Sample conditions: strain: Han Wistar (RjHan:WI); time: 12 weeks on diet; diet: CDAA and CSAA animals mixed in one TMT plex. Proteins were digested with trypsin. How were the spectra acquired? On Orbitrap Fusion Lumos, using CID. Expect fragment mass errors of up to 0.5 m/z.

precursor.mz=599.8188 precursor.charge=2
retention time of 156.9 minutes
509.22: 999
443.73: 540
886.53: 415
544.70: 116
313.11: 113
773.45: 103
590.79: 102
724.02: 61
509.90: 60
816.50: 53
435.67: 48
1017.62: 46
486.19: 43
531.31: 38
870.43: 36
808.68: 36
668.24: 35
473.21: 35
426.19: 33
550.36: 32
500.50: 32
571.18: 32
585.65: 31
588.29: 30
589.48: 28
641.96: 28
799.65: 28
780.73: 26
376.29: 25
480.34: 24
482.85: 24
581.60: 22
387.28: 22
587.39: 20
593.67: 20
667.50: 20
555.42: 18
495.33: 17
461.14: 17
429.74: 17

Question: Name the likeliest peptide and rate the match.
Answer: (+229.16)-STIGGQIMY
Probability: 0.99

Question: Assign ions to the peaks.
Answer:
- y(2), 313.11
- y(3), 426.19
- b(3), 531.31
- b(4), 588.29
- precursor-H2O^2, 590.79
- y(6), 668.24
- b(6), 773.45
- b(7), 886.53
- b(8), 1017.62

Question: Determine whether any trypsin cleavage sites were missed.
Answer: None.

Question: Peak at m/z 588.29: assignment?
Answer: Ion b(4) is the peak at m/z 588.29: the first 4 residues (STIG), charge 1+.